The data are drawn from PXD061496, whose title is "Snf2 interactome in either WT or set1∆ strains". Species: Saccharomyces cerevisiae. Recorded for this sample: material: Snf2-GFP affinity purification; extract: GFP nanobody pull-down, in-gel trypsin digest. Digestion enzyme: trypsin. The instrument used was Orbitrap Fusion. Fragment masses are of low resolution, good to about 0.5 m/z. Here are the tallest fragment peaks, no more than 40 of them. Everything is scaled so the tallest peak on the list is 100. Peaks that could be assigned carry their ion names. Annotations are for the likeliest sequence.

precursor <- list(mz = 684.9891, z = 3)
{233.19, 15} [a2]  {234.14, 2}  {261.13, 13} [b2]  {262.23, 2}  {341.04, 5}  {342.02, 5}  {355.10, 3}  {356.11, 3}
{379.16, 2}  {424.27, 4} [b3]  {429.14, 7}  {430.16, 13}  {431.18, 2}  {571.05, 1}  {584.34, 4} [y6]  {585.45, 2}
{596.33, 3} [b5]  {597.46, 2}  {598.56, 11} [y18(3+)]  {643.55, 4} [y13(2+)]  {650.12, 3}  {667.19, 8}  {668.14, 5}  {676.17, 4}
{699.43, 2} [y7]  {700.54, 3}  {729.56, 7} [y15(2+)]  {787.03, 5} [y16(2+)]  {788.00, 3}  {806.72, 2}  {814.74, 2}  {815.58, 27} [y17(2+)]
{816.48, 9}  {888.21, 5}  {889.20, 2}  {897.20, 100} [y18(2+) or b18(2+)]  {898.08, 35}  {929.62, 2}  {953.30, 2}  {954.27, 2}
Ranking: {"FLYGDGN[Deamidated]GKGDNDN[Deamidated]GLGPLK": 0.60, "FLYGDGNGKGDN[Deamidated]DN[Deamidated]GLGPLK": 0.30}
Source protein: SWI/SNF complex subunit SWI3 (SWI3, P32591) | Residues: 574-593 | Taxon: Saccharomyces cerevisiae | Neutral mass: 2051.945 Da